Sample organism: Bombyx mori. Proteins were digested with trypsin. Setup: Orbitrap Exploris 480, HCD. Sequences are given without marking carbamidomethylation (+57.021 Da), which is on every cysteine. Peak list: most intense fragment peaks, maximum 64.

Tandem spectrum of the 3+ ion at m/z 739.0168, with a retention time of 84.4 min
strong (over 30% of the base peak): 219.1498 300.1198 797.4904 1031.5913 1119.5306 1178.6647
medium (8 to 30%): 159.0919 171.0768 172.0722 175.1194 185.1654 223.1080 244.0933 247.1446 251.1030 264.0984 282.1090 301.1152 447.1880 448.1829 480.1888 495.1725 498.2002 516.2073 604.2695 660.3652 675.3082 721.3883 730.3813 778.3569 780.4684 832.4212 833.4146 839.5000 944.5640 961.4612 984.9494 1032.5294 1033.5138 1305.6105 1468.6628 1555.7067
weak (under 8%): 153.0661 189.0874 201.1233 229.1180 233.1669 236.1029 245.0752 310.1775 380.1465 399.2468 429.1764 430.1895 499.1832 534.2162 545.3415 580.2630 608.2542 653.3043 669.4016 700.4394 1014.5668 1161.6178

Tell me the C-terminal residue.
Lysine [K].

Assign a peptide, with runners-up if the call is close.
VFGNEISYWSAEGDDEIRK (very strong, 99%)

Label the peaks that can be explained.
ion	m/z
y_4	545.3415
y_5	660.3652
y_7	832.4212
y_8	961.4612
y_10	1119.5306
y_11	1305.6105
y_11++	653.3043
y_12	1468.6628
y_13	1555.7067
y_13++	778.3569
y_17++	984.9494
b_2	247.1446
a_2	219.1498
internal-GNE	301.1152
internal-FGNE	448.1829
Imm-W	159.0919

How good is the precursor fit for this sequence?
Compared with the calculated m/z (739.0149), the error amounts to +2.5 ppm.

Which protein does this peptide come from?
Vitellogenin domain-containing protein (101743290, A0A8R2M810), residues 774 to 792.

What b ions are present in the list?
b2.

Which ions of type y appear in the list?
y4, y5, y7, y8, y10, y11, y12, y13 and y17.